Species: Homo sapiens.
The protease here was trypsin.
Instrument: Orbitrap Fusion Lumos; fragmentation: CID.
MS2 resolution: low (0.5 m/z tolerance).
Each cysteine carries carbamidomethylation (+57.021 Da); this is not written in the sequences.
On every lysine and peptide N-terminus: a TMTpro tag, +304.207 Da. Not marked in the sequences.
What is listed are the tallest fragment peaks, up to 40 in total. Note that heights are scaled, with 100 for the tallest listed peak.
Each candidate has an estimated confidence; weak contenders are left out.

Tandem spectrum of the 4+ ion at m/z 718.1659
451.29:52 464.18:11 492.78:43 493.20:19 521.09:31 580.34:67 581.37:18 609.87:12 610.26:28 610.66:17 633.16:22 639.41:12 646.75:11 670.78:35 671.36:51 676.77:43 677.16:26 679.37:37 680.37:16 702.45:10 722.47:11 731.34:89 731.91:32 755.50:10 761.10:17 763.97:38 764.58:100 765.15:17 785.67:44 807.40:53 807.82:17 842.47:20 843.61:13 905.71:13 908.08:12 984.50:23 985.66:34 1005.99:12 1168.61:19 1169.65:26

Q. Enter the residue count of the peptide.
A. Residue count: 17.

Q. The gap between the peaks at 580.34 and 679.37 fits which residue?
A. A gap of 99.03 fits valine (V), residue mass 99.07.

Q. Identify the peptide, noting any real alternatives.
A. IITVEKHPDADSLYVEK
ID confidence: 99%

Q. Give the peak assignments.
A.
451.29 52 y(1)+
464.18 11 n/a
492.78 43 n/a
493.20 19 n/a
521.09 31 n/a
580.34 67 y(2)+
581.37 18 y(2)+ 13C
609.87 12 n/a
610.26 28 b(11)+++
610.66 17 n/a
633.16 22 n/a
639.41 12 n/a
646.75 11 n/a
670.78 35 y(12)+++
671.36 51 n/a
676.77 43 b(13)+++
677.16 26 n/a
679.37 37 y(3)+
680.37 16 y(3)+ 13C
702.45 10 n/a
722.47 11 n/a
731.34 89 b(14)+++ or b(4)+
731.91 32 n/a
755.50 10 n/a
761.10 17 n/a
763.97 38 b(8)++
764.58 100 n/a
765.15 17 n/a
785.67 44 n/a
807.40 53 b(16)+++
807.82 17 n/a
842.47 20 y(4)+
843.61 13 y(4)+ 13C
905.71 13 b(11)-H2O++
908.08 12 n/a
984.50 23 n/a
985.66 34 n/a
1005.99 12 n/a
1168.61 19 n/a
1169.65 26 n/a

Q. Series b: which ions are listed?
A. b8, b11, b13 and b16.

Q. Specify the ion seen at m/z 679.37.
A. The peak at m/z 679.37 comes from y(3)+, that is, the last 3 residues (VEK), charge 1+.

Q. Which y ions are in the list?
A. y1, y2, y3, y4 and y12.

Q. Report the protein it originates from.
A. Tyrosine--tRNA ligase, cytoplasmic (YARS1, P54577), residues 375 to 391.